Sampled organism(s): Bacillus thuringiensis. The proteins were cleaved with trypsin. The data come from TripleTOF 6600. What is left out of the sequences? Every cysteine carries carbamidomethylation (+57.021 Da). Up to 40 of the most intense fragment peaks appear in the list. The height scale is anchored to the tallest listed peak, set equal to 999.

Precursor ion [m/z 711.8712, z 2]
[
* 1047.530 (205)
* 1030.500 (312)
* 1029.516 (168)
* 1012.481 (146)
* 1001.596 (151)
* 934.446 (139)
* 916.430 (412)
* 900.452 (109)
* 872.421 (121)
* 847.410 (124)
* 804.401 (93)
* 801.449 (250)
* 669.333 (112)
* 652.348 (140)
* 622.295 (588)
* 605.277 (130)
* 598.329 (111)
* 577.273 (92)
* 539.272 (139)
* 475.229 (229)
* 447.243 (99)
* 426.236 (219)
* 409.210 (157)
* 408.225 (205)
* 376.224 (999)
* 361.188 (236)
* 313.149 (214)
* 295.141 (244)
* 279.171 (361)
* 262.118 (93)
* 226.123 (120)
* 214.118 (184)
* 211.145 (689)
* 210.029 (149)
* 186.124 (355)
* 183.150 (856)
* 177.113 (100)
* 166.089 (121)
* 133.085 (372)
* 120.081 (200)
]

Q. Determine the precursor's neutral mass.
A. That works out to 1421.728 Da: (m/z − 1.00728) × 2.

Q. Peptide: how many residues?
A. Residue count: 12.

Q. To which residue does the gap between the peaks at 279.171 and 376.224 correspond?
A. Difference 97.053, in line with proline (P) (residue mass 97.053).

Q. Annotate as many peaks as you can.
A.
- 120.081: F immonium
- 166.089: y1
- 183.150: internal IP-CO
- 186.124: a2
- 211.145: internal IP
- 214.118: b2
- 262.118: internal FN
- 279.171: y2
- 295.141: internal PQS-H2O
- 313.149: internal PQS
- 361.188: b3
- 376.224: y3
- 426.236: internal PQSI
- 475.229: b4
- 605.277: b5-NH3
- 622.295: b5
- 801.449: y7
- 847.410: b7
- 916.430: b8-H2O
- 934.446: b8
- 1029.516: b9-H2O
- 1030.500: b9-NH3
- 1047.530: b9

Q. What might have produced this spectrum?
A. NVFNFPQSIPLF
Confidence: 99%
Close rivals: n/a

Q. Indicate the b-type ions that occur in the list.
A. b2, b3, b4, b5, b7, b8 and b9.

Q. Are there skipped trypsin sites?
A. No, none.